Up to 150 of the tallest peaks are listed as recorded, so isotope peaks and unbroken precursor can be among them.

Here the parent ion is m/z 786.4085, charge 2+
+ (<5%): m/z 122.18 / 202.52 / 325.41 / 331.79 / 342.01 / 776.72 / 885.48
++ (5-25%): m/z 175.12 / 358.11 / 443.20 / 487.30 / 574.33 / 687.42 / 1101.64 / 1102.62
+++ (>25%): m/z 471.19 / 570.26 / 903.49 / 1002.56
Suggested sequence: C[+39.9949]VDLVVSELSNVVR
Estimated confidence: 70%
Not ruled out: none
Peak identities: 175.12 = y(1); 487.30 = y(4); 574.33 = y(5); 687.42 = y(6); 903.49 = y(8); 1002.56 = y(9); 1101.64 = y(10); 358.11 = b(3); 471.19 = b(4); 570.26 = b(5); 885.48 = y(8)-H2O; 443.20 = a(4)

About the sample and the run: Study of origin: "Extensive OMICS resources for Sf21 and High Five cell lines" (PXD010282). Organisms in this study: Spodoptera frugiperda and Trichoplusia ni. Experimental condition: strain: High Five; material: cells; extract: tryptic peptides, high pH reversed-phase prefractionated; method: MaxQuant Andromeda peak list, HCD FTMS. The digesting enzyme was trypsin. These are deconvoluted peaks, so an ion of higher charge, the precursor included, can appear at its 1+ m/z.